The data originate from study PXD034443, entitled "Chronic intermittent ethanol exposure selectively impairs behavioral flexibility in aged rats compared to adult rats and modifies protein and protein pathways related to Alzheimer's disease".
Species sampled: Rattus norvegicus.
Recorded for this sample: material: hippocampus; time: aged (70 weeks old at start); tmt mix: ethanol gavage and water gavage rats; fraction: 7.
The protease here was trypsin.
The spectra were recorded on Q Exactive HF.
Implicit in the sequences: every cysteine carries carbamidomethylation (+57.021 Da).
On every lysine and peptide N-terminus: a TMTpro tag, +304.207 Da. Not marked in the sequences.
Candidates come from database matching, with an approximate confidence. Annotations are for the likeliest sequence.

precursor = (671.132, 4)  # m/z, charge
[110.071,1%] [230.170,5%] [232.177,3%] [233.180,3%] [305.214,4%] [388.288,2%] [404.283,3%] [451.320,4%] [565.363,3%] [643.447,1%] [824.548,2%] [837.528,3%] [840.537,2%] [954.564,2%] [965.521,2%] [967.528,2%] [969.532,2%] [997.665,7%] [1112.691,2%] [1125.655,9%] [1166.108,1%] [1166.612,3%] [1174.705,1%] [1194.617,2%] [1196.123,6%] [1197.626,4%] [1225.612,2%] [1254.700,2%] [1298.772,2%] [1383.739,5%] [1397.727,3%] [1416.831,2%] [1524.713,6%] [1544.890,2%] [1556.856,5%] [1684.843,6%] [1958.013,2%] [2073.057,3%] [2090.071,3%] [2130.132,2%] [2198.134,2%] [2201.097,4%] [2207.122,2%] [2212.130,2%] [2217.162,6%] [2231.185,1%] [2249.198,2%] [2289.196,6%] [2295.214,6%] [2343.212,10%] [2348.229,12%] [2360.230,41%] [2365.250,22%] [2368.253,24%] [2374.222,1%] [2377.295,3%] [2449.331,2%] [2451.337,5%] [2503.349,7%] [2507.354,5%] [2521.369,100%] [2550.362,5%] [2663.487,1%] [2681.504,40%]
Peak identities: 305.214 -> tag ion, 451.320 -> y1, 565.363 -> y2, 824.548 -> b2, 997.665 -> y3, 1112.691 -> y4, 1125.655 -> b4, 1254.700 -> b5, 1298.772 -> y5, 1383.739 -> b6, 1556.856 -> y7, 1684.843 -> b8, 2231.185 -> b10, 2681.504 -> precursor
Peptide: SKWDEEWDKNK 0.90
Modified residues: only the fixed ones; Elemental formula: C97[13C]28H193N21[15N]8O34; Calculated monoisotopic mass: 2680.4967 Da; Share of listed intensity explained: 21%; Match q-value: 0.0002; Measured neutral mass: 2680.499 Da